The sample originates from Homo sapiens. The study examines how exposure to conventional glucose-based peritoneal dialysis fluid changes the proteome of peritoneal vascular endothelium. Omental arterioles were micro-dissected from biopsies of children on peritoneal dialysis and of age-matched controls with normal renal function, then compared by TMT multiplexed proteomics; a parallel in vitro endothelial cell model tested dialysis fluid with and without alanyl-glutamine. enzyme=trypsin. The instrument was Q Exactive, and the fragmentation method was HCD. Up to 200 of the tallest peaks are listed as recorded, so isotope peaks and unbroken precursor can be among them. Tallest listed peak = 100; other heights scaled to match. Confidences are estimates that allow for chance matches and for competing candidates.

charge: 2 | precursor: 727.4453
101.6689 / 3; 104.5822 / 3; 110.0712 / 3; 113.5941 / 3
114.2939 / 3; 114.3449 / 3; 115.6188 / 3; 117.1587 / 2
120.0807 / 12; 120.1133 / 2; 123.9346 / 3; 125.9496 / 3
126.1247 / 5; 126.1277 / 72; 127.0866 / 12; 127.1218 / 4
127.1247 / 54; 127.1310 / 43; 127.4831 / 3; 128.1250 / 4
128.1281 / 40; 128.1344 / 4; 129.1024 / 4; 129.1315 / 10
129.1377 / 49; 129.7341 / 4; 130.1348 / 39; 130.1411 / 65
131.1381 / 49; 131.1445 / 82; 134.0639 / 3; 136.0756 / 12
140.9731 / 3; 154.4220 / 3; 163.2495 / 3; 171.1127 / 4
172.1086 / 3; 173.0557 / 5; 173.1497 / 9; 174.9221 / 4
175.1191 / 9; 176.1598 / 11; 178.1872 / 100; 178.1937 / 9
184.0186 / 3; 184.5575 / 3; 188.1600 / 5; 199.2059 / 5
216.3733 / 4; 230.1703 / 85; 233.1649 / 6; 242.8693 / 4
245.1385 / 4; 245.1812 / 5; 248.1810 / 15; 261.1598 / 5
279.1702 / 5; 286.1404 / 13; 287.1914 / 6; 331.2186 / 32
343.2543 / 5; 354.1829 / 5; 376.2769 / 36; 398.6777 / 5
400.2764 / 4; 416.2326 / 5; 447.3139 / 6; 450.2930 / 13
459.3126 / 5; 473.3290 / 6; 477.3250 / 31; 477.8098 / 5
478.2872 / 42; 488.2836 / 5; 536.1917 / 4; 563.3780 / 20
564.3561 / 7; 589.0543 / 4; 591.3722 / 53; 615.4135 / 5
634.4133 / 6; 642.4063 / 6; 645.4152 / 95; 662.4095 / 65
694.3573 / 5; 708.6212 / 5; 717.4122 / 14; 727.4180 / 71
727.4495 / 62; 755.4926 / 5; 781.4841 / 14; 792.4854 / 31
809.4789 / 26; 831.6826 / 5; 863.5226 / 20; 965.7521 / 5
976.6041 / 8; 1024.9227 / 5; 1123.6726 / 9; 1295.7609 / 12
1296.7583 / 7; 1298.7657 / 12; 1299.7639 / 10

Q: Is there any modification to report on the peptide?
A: Yes, a TMT 6/10/11-plex tag on the N-terminus and a TMT 6/10/11-plex tag on K9.

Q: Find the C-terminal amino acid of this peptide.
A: Lysine, symbol K.

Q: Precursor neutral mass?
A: (m/z − 1.00728) × 2 = 1452.876 Da.

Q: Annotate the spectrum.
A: 376.2769 y1 +K[TMT6plex], 477.3250 y2 +T, 645.4152 y4 +PA, 792.4854 y5 +F, 863.5226 y6 +A, 976.6041 y7 +L, 1123.6726 y8 +F, 331.2186 b1 +[TMT6plex]-T, 478.2872 b2 +F, 591.3722 b3 +L, 662.4095 b4 +A, 809.4789 b5 +F, 459.3126 y2-H2O, 450.2930 a2, 563.3780 a3, 634.4133 a4, 781.4841 a5, 727.4495 precursor^2, 233.1649 int FL-CO, 261.1598 int FL, 120.0807 Imm-F, 230.1703 intact tag, 126.1247 reporter ion, 126.1277 reporter ion, 127.1218 reporter ion, 127.1247 reporter ion, 127.1310 reporter ion, 128.1250 reporter ion, 128.1281 reporter ion, 128.1344 reporter ion, 129.1315 reporter ion, 129.1377 reporter ion, 130.1348 reporter ion, 130.1411 reporter ion, 131.1381 reporter ion, 131.1445 reporter ion

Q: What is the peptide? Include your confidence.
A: [TMT6plex]-TFLAFPATK[TMT6plex]
Conf.: 99%

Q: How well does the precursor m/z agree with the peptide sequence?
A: Computed m/z 727.4446, giving +1.0 ppm error.

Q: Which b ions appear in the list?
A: b1, b2, b3, b4 and b5.

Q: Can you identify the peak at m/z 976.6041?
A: Peak at m/z 976.6041, assigned y7: the last 7 residues (LAFPATK), charge 1+.

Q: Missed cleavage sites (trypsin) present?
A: No site was missed.